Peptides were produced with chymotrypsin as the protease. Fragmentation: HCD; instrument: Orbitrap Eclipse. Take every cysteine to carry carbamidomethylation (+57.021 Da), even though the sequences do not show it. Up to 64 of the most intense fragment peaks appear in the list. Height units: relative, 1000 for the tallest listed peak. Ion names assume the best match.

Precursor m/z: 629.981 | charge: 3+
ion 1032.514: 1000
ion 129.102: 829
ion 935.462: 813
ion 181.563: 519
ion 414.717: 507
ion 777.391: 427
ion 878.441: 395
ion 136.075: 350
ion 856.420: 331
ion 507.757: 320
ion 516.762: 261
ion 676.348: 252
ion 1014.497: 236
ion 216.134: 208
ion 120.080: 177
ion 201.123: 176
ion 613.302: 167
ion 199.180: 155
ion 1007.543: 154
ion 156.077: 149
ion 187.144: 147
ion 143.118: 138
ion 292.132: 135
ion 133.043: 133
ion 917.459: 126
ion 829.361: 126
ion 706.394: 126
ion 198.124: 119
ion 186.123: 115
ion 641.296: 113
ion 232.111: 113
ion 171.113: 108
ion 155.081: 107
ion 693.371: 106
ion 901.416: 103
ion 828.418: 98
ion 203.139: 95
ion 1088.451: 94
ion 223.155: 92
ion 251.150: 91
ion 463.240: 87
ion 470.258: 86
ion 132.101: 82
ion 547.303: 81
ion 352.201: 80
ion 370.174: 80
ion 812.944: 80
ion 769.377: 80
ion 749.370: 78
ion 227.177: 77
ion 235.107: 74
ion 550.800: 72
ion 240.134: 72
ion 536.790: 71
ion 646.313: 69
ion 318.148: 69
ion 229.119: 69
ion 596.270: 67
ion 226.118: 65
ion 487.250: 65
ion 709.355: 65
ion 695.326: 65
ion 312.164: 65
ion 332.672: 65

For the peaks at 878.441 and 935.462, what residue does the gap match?
The gap equals 57.021 and corresponds to glycine (G), which has a residue mass of 57.021.

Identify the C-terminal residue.
Leucine or isoleucine, i.e. L/I.

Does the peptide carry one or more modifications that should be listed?
The answer is no.

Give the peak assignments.
132.101,y1
292.132,y2
547.303,y4
676.348,y5
777.391,y6
878.441,y7
935.462,y8
1032.514,y9
516.762,y9^2
216.134,b2
856.420,b7
749.370,b13^2
917.459,y8-H2O
1014.497,y9-H2O
507.757,y9-H2O^2
198.124,b2-H2O
155.081,int. PG
120.080,F immonium
133.043,C(cam) immonium
136.075,Y immonium

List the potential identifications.
* SKSKDFYPGTTERVCL	98%

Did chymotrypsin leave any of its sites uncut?
It contains 1, located after F6.

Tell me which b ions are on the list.
b2, b7 and b13.

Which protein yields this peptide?
RNA-binding protein Nova-1 (NOVA1, P51513), residues 86 to 101 (not unique: other genes encoding it, 1).

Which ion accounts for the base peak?
The ion y9 accounts for m/z 1032.514: the last 9 residues (PGTTERVCL), charge 1+.